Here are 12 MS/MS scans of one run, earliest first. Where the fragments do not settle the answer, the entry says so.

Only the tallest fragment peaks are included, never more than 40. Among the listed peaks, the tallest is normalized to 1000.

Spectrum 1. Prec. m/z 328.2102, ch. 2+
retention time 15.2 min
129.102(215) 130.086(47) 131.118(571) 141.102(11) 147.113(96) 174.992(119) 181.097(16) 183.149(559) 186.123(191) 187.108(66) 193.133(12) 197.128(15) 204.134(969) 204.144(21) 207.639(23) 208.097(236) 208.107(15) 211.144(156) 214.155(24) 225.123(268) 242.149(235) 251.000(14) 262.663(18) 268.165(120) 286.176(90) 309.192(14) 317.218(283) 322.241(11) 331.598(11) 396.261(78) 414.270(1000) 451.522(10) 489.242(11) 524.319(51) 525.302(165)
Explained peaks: no assignments
ID: unidentified

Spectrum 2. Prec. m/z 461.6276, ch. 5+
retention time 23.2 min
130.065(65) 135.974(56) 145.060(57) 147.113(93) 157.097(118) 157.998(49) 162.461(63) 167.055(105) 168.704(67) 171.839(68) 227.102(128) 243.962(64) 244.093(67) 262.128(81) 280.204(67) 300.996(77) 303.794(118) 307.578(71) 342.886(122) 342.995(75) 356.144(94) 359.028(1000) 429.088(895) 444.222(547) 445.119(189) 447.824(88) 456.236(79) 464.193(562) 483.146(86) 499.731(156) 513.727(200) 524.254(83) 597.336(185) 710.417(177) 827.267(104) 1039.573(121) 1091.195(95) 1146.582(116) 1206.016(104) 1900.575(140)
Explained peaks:
464.193	b9²⁺
513.727	b10²⁺
597.336	y5
710.417	y6
147.113	y1
ID: TGGHHGHQDVPEENVLIEHAK
Match confidence: 90%
Also possible: nothing close
Formula: C98H150N32O33; Bond coverage: 5 of 20; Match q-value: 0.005; Stretches of unproven order: T1-D9, P11-V15, I17-A20

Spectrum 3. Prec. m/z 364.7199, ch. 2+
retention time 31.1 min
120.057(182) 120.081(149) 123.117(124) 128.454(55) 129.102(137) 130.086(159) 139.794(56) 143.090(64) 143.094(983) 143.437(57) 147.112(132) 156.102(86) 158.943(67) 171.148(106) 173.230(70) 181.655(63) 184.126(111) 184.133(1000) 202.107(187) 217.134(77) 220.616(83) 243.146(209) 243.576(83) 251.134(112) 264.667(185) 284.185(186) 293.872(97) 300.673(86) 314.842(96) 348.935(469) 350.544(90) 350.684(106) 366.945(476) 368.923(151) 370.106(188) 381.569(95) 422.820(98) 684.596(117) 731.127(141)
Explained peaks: no assignments
ID: unassigned

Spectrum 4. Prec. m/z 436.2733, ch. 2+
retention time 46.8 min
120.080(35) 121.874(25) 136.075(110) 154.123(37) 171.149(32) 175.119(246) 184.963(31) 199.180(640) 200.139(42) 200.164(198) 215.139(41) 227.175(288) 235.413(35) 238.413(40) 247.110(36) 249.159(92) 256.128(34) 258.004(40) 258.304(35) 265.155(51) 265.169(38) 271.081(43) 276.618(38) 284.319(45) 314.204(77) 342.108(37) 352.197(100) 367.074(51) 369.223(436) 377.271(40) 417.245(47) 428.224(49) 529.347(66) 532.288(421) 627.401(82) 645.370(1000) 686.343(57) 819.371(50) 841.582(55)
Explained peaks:
645.370	y5
199.180	a2
369.223	y3
532.288	y4
227.175	b2
175.119	y1
136.075	Imm-Y
352.197	y3-NH3
ID: LIIYPPR
Match confidence: 75%
Also possible: nothing close

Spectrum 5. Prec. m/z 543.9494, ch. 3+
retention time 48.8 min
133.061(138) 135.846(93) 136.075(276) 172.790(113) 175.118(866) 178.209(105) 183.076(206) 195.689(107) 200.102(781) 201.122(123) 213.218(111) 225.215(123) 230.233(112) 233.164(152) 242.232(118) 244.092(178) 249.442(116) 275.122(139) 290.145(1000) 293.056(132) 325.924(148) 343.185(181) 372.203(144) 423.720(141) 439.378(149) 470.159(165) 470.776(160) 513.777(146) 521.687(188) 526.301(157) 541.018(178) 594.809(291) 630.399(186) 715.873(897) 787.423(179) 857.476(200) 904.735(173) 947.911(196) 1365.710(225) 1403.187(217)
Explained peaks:
290.145	y2
715.873	y12²⁺
175.118	y1
200.102	b2
594.809	y10²⁺
183.076	b2-NH3
ID: AQLEQFIAARPDDR
Match confidence: 85%
Also possible: nothing close
Formula: C70H112N22O23; Bond coverage: 4 of 13; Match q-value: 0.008; Stretches of unproven order: A1-Q2, L3-E4, Q5-D12

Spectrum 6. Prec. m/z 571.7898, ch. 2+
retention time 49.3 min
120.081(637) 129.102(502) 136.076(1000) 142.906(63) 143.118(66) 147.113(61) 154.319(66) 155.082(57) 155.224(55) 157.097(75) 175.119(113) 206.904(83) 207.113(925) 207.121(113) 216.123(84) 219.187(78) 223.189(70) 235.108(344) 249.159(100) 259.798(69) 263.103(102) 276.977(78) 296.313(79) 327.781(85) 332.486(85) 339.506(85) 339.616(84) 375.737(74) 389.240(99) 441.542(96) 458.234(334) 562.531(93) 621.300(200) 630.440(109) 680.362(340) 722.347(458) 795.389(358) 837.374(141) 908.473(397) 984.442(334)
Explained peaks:
136.076	Imm-Y
207.113	a2
129.102	y1-H2O
908.473	y7
795.389	y6
235.108	b2
680.362	y5
389.240	y3
147.113	y1
ID: AYLDYQLEK
Match confidence: 90%
Also possible: nothing close
Formula: C53H79N11O17; Bond coverage: 5 of 8; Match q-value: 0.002; Stretches of unproven order: A1-Y2, Y5-Q6, L7-E8

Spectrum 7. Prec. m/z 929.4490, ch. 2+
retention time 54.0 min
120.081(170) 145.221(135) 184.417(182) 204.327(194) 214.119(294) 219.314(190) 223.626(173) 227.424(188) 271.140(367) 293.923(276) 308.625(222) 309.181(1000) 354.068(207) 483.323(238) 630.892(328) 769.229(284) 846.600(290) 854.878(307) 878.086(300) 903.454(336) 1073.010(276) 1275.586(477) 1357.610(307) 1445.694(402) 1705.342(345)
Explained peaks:
1275.586	y13
1445.694	y15
271.140	b3
903.454	y9
1357.610	y14-NH3
214.119	int. AAA
ID: AAQAAAVDDAAGALDTAEAR
Match confidence: 60%
Also possible: nothing close

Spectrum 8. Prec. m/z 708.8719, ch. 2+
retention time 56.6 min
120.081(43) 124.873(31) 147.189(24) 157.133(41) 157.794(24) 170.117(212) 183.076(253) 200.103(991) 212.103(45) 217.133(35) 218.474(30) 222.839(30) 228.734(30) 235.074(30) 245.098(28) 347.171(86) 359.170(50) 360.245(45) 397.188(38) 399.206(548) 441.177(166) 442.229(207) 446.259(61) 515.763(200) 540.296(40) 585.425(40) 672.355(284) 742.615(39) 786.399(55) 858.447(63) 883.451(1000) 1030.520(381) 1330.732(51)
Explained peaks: no assignments
ID: no reliable match

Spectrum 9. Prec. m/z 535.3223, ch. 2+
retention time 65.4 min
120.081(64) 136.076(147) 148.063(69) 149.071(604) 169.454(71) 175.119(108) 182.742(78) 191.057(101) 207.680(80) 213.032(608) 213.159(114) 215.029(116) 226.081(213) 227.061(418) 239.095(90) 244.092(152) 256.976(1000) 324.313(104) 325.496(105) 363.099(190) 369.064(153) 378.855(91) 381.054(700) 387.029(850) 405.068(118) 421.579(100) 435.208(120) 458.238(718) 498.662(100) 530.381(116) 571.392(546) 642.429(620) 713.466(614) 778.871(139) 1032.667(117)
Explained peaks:
642.429	y6
713.466	y7
571.392	y5
226.081	b2-H2O
244.092	b2
175.119	y1
ID: ENLAAGILLR
Match confidence: 95%
Also possible: nothing close
Formula: C47H84N14O14; Bond coverage: 5 of 9; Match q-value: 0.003; Stretches of unproven order: E1-N2, G6-L9

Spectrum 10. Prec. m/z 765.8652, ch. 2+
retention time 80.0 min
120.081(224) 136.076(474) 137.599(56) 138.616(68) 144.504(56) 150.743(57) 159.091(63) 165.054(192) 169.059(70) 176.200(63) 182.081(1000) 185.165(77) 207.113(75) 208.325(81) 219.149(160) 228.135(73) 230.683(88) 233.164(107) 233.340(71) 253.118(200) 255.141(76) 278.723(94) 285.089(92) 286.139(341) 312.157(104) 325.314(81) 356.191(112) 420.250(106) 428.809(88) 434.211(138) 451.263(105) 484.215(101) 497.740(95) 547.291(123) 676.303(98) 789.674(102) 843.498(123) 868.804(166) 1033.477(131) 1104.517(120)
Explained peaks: no assignments
ID: unknown

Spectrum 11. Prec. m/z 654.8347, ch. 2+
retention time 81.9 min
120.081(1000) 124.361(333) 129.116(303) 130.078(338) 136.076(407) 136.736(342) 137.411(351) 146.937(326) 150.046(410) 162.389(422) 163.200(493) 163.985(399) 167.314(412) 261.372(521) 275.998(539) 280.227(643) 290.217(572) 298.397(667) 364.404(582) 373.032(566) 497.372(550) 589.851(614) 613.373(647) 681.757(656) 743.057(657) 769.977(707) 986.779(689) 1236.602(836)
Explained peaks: no assignments
ID: no confident match

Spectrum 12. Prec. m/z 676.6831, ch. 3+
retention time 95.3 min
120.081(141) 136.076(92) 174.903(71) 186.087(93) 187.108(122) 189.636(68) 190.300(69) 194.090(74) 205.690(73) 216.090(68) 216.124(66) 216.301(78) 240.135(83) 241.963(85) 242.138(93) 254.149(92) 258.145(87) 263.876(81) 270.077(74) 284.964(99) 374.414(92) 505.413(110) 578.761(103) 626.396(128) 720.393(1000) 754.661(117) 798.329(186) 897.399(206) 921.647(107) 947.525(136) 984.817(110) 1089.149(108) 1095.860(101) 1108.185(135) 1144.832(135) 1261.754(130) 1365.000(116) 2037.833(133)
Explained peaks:
720.393	y6
897.399	b7
798.329	b6
120.081	Imm-F
947.525	y8
136.076	Imm-Y
258.145	y2-H2O
ID: FM[+15.9949]GPWYVIANIPTFVEK
Match confidence: 90%
Also possible: nothing close
Formula: C99H142N20O24S; Bond coverage: 4 of 16; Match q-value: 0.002; Stretches of unproven order: F1-Y6, I8-A9, N10-I11, P12-K17

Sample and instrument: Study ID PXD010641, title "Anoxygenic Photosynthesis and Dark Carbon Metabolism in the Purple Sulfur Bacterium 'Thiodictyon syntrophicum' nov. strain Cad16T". The sample was sourced from Candidatus Thiodictyon syntrophicum str. Cad16. Sample details: strain: Cad16T; genome: GCA_002813775.1; material: cells from in situ dialysis bag culture; medium: autotrophic Pfennig's medium II; setting: Lake Cadagno chemocline, in situ. The proteins were cleaved with trypsin. Peptides were fragmented with HCD and the spectra were recorded on Q Exactive.